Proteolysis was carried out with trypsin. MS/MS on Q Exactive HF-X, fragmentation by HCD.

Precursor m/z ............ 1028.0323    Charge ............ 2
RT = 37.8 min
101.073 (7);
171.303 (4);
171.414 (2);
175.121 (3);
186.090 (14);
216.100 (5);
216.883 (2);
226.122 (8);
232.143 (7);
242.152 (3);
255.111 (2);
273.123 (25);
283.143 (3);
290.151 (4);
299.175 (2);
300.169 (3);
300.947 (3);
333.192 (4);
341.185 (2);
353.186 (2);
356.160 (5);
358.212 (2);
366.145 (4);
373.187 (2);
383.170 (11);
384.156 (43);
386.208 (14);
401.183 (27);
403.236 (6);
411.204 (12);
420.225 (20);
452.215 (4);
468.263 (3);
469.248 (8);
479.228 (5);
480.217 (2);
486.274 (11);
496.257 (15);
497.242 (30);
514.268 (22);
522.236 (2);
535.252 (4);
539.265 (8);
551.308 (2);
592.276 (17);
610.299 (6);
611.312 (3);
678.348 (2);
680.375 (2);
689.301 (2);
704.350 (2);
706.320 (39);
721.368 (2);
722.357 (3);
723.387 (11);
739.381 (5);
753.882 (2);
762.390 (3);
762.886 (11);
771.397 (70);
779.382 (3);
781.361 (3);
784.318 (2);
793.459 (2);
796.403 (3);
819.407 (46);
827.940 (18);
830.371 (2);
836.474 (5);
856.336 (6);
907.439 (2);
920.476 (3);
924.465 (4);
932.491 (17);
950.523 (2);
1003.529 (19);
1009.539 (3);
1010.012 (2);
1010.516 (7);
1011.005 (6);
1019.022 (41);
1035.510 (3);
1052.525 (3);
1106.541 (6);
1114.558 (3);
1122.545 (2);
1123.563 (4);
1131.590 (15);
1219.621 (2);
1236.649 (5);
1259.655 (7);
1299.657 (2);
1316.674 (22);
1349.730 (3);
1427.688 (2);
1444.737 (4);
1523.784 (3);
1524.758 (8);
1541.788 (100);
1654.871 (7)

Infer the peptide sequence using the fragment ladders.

Since the precursor at m/z 1028.0323 has charge 2+, its neutral mass is 2054.050 Da.

For the y series, read from the C-terminus and start from water plus a proton (19.018):
y1 175.121: +156.103 = R
y2 232.143: +57.022 = G
y3 333.192: +101.049 = T
y4 420.225: +87.033 = S
y5 535.252: +115.027 = D
y6 592.276: +57.024 = G
y7 706.320: +114.044 = N
y8 819.407: +113.087 = L/I
y9 932.491: +113.084 = L/I
y10 1003.529: +71.038 = A
y11 1131.590: +128.061 = Q
y12 1259.655: +128.065 = Q
y13 1316.674: +57.019 = G
y14 1444.737: +128.063 = Q
y15 1541.788: +97.051 = P
y16 1654.871: +113.083 = L/I
Last y ion to MH+: 400.19 = an unread stretch

The b series is read from the N-terminus and starts from a proton (1.007):
b2 216.100: +215.093 = possibly N + T, or Q + S
b3 273.123: +57.023 = G
b4 401.183: +128.060 = Q
b5 514.268: +113.085 = L/I
b7 739.381: +225.113 = possibly P + Q
b8 796.403: +57.022 = G
b9 924.465: +128.062 = Q
b10 1052.525: +128.060 = Q
b11 1123.563: +71.038 = A
b12 1236.649: +113.086 = L/I
b13 1349.730: +113.081 = L/I

Result: <215.093>GQLPQGQQALLNGDSTGR, incomplete where a mass is shown. L = Leu or Ile.

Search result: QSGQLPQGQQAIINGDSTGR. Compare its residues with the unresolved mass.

QS weighs 215.091, for the gap of 215.093.
The peptide's calculated mass is 2054.014 Da.

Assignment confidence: 99%
Ion assignments: 1541.788 is y15 | 771.397 is y15++ | 819.407 is y8 | 384.156 is b4-NH3 | 1019.022 is precursor-H2O++ | 706.320 is y7 | 497.242 is b5-NH3 | 401.183 is b4 | 273.123 is b3 | 1316.674 is y13 | 514.268 is b5 | 420.225 is y4 | 1003.529 is y10 | 827.940 is y16++ | 592.276 is y6 | 932.491 is y9 | 1131.590 is y11 | 496.257 is b5-H2O | 186.090 is internal GQ | 386.208 is internal SGQL | 411.204 is internal PQGQ | 762.886 is y15-NH3++ | 486.274 is a5 | 383.170 is b4-H2O | 539.265 is internal PQGQQ | 1524.758 is y15-NH3 | 226.122 is internal PQ | 232.143 is y2 | 1654.871 is y16 | 101.073 is a1 | 1259.655 is y12 | 1106.541 is b11-NH3 | 610.299 is internal PQGQQA | 1236.649 is b12 | 739.381 is b7 | 216.100 is b2 | 1444.737 is y14 | 333.192 is y3 | 535.252 is y5 | 924.465 is b9 | 1123.563 is b11 | 242.152 is internal QL | 175.121 is y1 | 1052.525 is b10 | 1114.558 is y11-NH3 | 283.143 is internal PQG | 762.390 is y15-H2O++ | 920.476 is y18++ | 722.357 is b7-NH3 | 796.403 is b8 | 1523.784 is y15-H2O | 1349.730 is b13 | 779.382 is b8-NH3 | 299.175 is internal GQL | 373.187 is a4 | 255.111 is b3-H2O | 1219.621 is b12-NH3 | 907.439 is b9-NH3 | 721.368 is b7-H2O